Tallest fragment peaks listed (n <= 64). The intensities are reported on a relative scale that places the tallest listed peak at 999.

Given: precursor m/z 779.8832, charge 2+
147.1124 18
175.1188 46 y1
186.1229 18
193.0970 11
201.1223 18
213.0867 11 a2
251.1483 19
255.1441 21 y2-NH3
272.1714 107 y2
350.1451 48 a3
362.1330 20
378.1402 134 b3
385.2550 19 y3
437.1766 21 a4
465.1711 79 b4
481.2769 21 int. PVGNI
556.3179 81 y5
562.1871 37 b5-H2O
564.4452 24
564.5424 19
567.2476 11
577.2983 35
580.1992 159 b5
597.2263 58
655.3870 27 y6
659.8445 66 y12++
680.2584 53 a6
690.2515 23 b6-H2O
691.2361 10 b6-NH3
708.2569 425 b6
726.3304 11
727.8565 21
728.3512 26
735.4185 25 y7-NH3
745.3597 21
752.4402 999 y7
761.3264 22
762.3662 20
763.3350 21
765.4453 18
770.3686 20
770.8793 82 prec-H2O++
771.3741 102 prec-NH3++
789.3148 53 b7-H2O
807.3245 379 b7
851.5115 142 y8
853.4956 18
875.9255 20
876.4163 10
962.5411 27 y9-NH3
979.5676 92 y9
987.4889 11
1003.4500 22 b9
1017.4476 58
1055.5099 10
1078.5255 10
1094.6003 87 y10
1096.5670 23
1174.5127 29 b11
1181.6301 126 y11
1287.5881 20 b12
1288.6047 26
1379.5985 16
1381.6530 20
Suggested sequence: (-17.03)-QEHSDQVPVGNIPR - high, 99%
PTMs: cyclisation to pyroglutamate on the N-terminus
Chemical formula: C66H103N21O23
Matched intensity: 85%
Cleavages seen: 11 of 13
Protein match: DNA replication licensing factor MCM7 (MCM7, P33993)
Location: 238-251
Taxon: Homo sapiens
Order not fixed by the main ion series: Q1-E2, G10-N11

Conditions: Derived from Homo sapiens. Frag. method: HCD.